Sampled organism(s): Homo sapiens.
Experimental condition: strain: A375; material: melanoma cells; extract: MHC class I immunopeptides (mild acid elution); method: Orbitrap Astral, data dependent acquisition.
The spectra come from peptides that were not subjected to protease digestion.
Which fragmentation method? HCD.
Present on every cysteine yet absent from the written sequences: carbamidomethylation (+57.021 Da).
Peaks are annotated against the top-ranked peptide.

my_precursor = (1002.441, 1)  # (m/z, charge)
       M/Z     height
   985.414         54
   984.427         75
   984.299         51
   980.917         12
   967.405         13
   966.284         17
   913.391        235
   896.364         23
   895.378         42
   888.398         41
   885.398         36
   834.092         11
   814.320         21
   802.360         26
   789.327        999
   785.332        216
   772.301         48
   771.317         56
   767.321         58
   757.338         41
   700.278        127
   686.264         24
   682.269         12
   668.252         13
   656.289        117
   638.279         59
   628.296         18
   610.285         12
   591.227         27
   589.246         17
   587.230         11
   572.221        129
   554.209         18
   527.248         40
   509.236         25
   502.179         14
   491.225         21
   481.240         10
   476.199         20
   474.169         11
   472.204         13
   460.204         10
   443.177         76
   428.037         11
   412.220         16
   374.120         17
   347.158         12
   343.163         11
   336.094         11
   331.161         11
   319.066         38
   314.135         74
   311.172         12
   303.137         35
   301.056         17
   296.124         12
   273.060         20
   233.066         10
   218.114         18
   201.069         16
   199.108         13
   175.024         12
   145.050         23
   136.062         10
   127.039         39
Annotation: 218.114 (y2), 347.158 (y3), 476.199 (y4), 591.227 (y5), 789.327 (y7), 888.398 (y8), 311.172 (b4), 412.220 (b5), 527.248 (b6), 656.289 (b7), 785.332 (b8), 913.391 (b9), 771.317 (y7-H2O), 772.301 (y7-NH3), 509.236 (b6-H2O), 638.279 (b7-H2O), 767.321 (b8-H2O), 895.378 (b9-H2O), 896.364 (b9-NH3), 628.296 (a7), 757.338 (a8), 885.398 (a9), 984.427 (precursor-H2O), 985.414 (precursor-NH3), 199.108 (int PT), 296.124 (int PTD-H2O), 314.135 (int PTD), 374.120 (int DEE), 443.177 (int PTDE), 502.179 (int DEEQ), 572.221 (int PTDEE), 700.278 (int PTDEEQ)
Possible sequences:
#1 GGVPTDEEQA 99%
Modified residues: none
Formula: C40H63N11O19
Calculated monoisotopic mass: 1001.4302 Da
Backbone bonds with an ion: 8 of 9
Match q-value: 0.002
Taxon: Homo sapiens